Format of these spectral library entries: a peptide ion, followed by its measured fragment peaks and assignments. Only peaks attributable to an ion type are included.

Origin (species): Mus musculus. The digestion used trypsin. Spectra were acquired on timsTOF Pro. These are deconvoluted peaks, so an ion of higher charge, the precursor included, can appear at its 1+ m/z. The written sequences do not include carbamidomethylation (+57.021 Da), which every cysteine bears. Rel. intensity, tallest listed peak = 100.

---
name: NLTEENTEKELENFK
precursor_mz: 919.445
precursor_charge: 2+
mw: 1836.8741
mz: [294.183, 408.230, 440.211, 537.264, 586.256, 587.273, 626.318, 650.342, 690.844, 755.344, 779.389, 796.871, 805.867, 862.412, 1137.577, 1188.535, 1251.634, 1491.689, 1837.884]
I: [9, 5, 4, 4, 4, 3, 7, 9, 7, 6, 5, 4, 15, 26, 7, 5, 1, 3, 100]
assignment: ["y2+", "y3+", "b4-H2O+", "y4+", "b10-NH3++", "b5+", "y10++", "y5+", "y11++", "y12++", "y6+", "y13-H2O++", "y13++", "y14++", "y9+", "b10+", "y10+", "y12-H2O+", "precursor+"]
Match confidence: 99%

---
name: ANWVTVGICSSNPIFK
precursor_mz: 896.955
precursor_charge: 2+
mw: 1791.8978
mz: [300.190, 355.137, 372.160, 471.236, 504.313, 554.267, 618.363, 653.335, 710.361, 711.346, 792.424, 952.463, 1065.557, 1122.554, 1322.676]
I: [13, 14, 92, 15, 63, 37, 14, 16, 16, 23, 19, 100, 33, 79, 24]
assignment: ["VTV internal", "b3-NH3+", "b3+", "b4+", "y4+", "b5-H2O+", "y5+", "b6-H2O+", "b7-H2O+", "b7-NH3+", "y7+", "y8+", "y9+", "y10+", "y12+"]
Match confidence: 99%

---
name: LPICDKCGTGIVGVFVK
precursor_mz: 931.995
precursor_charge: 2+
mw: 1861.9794
mz: [324.225, 492.319, 648.408, 727.372, 770.381, 976.590, 1027.470, 1136.618, 1264.687, 1470.753, 1617.802, 1749.907, 1862.982]
I: [1, 1, 2, 6, 2, 2, 1, 2, 1, 2, 2, 8, 100]
assignment: ["b3+", "y4+", "y6+", "b6+", "y14++", "y10+", "b9-H2O+", "y11+", "y12+", "b14+", "b15+", "y16+", "precursor+"]
Match confidence: 99%